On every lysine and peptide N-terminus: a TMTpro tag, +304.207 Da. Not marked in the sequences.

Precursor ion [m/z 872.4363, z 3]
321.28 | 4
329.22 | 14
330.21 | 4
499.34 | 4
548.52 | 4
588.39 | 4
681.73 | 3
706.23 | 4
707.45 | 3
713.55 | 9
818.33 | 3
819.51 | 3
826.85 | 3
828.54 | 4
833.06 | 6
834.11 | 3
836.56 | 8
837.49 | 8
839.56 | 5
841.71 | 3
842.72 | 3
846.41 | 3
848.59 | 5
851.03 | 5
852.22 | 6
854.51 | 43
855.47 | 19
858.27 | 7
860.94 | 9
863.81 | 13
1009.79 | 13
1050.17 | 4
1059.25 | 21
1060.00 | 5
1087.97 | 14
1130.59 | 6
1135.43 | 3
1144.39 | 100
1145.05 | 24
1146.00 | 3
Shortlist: {"GLIGEQGEQGEQGDEGEVGIPGR": "60%"}
Measured neutral mass: 2614.287 Da
Fragment ions: b20^2 1144.39, b18^2 1059.25, b19^2 1087.97, y3 329.22, b17^2 1009.79, b18-18^2 1050.17, b3 588.39, y5 499.34

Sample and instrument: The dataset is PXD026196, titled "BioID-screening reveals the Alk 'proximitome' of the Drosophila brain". Organism(s): Drosophila melanogaster. Sample conditions: material: larval brain; extract: streptavidin pull-down of biotinylated proteins. The enzyme used for digestion was trypsin. Tandem mass spectra were obtained on Orbitrap Fusion Lumos by means of CID fragmentation. The fragment scans are low resolution (about ±0.5 m/z).